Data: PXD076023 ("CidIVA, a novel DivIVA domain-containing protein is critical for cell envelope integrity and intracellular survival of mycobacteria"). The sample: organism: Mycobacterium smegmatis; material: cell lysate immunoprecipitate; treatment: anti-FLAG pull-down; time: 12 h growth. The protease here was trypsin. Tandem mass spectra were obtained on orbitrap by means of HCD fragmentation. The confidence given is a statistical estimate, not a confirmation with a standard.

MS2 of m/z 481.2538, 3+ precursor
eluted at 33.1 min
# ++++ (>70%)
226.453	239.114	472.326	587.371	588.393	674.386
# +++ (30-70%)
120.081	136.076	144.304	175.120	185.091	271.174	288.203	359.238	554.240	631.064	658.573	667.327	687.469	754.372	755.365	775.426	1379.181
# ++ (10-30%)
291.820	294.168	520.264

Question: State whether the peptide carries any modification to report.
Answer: None.

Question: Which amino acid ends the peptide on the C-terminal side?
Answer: R (arginine).

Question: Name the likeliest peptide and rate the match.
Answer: THPSMLTSDLALR [high, 99%]

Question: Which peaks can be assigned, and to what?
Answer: 175.12 y1, 288.20 y2, 359.24 y3, 472.33 y4, 674.39 y6, 775.43 y7, 239.11 b2, 554.24 b5, 667.33 b6, 271.17 y2-NH3, 185.09 internal PS

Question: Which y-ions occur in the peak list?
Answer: y1, y2, y3, y4, y6 and y7.

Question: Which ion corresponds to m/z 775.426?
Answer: Ion: y7. m/z: 775.426. Corresponds to the last 7 residues (TSDLALR), charge 1+.

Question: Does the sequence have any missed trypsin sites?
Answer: Count: 0.